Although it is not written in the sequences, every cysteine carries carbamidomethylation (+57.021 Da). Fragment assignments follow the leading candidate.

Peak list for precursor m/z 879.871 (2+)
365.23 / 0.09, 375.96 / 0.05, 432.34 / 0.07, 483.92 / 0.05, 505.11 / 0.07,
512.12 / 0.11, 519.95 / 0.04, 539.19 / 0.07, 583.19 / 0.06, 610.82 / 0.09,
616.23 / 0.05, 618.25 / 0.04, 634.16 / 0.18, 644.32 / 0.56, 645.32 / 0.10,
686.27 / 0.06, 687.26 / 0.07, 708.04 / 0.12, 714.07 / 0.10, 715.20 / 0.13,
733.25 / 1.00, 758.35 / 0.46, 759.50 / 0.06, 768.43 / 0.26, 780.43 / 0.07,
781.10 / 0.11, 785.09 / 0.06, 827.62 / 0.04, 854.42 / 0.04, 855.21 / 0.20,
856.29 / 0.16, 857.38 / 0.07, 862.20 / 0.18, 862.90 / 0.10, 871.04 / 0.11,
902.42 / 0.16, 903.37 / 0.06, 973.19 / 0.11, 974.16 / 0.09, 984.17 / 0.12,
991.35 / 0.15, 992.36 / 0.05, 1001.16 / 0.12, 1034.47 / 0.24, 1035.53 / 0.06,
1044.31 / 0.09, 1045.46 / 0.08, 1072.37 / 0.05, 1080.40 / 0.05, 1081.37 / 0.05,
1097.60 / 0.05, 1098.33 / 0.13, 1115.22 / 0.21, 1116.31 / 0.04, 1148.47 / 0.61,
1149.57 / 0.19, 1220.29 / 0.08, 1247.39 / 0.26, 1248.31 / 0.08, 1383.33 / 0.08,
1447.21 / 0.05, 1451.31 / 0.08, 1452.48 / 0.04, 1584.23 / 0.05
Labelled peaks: [(432.34, "y4"), (644.32, "y6 +PD"), (758.35, "y7 +N"), (1034.47, "y9 +FE"), (1148.47, "y10 +N"), (1247.39, "y11 +V"), (365.23, "b3 +CFG"), (512.12, "b4 +F"), (1001.16, "b8"), (1115.22, "b9 +N"), (708.04, "b6-NH3"), (854.42, "b7-H2O"), (855.21, "b7-NH3"), (1097.60, "b9-H2O"), (1098.33, "b9-NH3"), (583.19, "a5"), (871.04, "prec-H2O++"), (645.32, "y6 iso1"), (759.50, "y7 iso1"), (1035.53, "y9 iso1"), (1116.31, "b9 iso1"), (1149.57, "y10 iso1"), (1248.31, "y11 iso1")]
Peptide: CFGFVNFENPDDAAR [firm, 99%]
Elemental formula: C77H107N21O25S | Calculated mass: 1757.7468 Da | Bonds covered: 7 of 14

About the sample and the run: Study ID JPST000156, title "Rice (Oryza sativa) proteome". The sample analysed here came from Oryza sativa. Recorded for this sample: material: undifferentiated cultured cells; extract: tryptic digest; fraction: IEF fraction 1. Protein cleavage by trypsin. Measurements were performed with LTQ Orbitrap as the instrument. The fragment scans are low resolution (about ±0.5 m/z).